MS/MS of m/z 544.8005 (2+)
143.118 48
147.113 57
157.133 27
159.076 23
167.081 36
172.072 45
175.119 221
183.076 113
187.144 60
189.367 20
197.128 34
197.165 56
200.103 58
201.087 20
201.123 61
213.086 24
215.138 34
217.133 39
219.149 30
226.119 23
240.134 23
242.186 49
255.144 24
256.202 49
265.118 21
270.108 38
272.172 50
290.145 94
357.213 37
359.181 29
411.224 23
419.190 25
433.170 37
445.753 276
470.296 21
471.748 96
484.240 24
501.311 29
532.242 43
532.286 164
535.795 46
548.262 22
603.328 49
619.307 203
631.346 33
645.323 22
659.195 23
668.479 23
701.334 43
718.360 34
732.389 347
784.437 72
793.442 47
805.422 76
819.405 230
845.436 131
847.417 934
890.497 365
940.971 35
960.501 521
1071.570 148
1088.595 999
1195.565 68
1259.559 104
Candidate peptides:
1. KLDLSLEDR, 99%
Mods: none
Monoisotopic mass: 1087.5873 Da
Share of listed intensity explained: 53%
Species: Mus musculus
Precursor neutral mass: 1087.586 Da
Stretches of unproven order: S5-L6
Matched peaks:
143.118 48 none
147.113 57 none
157.133 27 none
159.076 23 none
167.081 36 none
172.072 45 none
175.119 221 y1
183.076 113 none
187.144 60 none
189.367 20 none
197.128 34 none
197.165 56 none
200.103 58 none
201.087 20 none
201.123 61 none
213.086 24 none
215.138 34 none
217.133 39 none
219.149 30 none
226.119 23 none
240.134 23 none
242.186 49 b2
255.144 24 none
256.202 49 none
265.118 21 none
270.108 38 none
272.172 50 none
290.145 94 y2
357.213 37 b3
359.181 29 none
411.224 23 none
419.190 25 y3
433.170 37 none
445.753 276 none
470.296 21 b4
471.748 96 y8-H2O++
484.240 24 none
501.311 29 none
532.242 43 none
532.286 164 none
535.795 46 precursor-H2O++
548.262 22 none
603.328 49 none
619.307 203 y5
631.346 33 none
645.323 22 none
659.195 23 none
668.479 23 none
701.334 43 none
718.360 34 none
732.389 347 y6
784.437 72 none
793.442 47 none
805.422 76 none
819.405 230 none
845.436 131 none
847.417 934 y7
890.497 365 none
940.971 35 none
960.501 521 y8
1071.570 148 none
1088.595 999 precursor
1195.565 68 none
1259.559 104 none

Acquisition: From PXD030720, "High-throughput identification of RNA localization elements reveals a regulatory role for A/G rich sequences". Sample origin: Mus musculus. Experimental condition: material: RNA pull-down eluate from differentiated neuronal cell lysate; extract: desthiobiotinylated RNA affinity purification. Proteins were proteolysed with trypsin. The experiment used Q Exactive HF as its mass spectrometer. Peaks come from MaxQuant's processed lists, in which most multiply charged fragments are given as 1+.